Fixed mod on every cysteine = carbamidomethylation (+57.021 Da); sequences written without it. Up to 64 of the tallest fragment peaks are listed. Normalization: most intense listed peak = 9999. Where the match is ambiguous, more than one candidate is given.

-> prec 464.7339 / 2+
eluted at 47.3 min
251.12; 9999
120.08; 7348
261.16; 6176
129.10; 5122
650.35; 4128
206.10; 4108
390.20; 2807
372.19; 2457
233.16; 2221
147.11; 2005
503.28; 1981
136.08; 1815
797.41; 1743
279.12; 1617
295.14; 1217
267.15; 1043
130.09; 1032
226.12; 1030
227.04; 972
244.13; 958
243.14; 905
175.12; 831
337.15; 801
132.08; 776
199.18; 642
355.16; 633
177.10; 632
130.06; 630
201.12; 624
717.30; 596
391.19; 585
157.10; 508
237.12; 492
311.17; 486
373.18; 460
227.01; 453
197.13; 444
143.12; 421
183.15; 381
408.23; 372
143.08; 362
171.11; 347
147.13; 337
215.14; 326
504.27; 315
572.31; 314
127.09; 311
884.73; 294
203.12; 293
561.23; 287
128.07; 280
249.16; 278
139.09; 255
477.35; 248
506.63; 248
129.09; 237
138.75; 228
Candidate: MFFLENK
Probability: 99%
Other contenders: none
Mods: none
Cleavages seen: 6 of 6
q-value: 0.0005
From protein: E3 ubiquitin-protein ligase RNF216 (RNF216, Q9NWF9)
Precursor neutral mass: 927.453 Da
Residues the ladder does not order: none
Explained peaks:
251.12: a(2)+
120.08: imm. F
261.16: y(2)+
129.10: y(1)-H2O+
650.35: y(5)+
390.20: y(3)+
372.19: y(3)-H2O+
147.11: y(1)+
503.28: y(4)+
797.41: y(6)+
279.12: b(2)+
295.14: internal FF
267.15: internal FF-CO
130.09: y(1)-NH3+
244.13: y(2)-NH3+
243.14: y(4)-H2O++
373.18: y(3)-NH3+
408.23: internal FFL

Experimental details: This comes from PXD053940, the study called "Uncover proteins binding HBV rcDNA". This sample is of Homo sapiens origin. Biotinylated HBV rcDNA on streptavidin magnetic beads incubated 5 min with HepG2-NTCP-K7 extract; washed, proteins eluted in 8 M urea, digested; LC-MS/MS on Orbitrap Exploris 480. Conditions of this sample: strain: HepG2-NTCP-K7; material: cell extract; time: 5 min; extract: streptavidin bead pull-down, urea elution. The enzyme used for digestion was trypsin. Instrument = Orbitrap Exploris 480; fragmentation = HCD.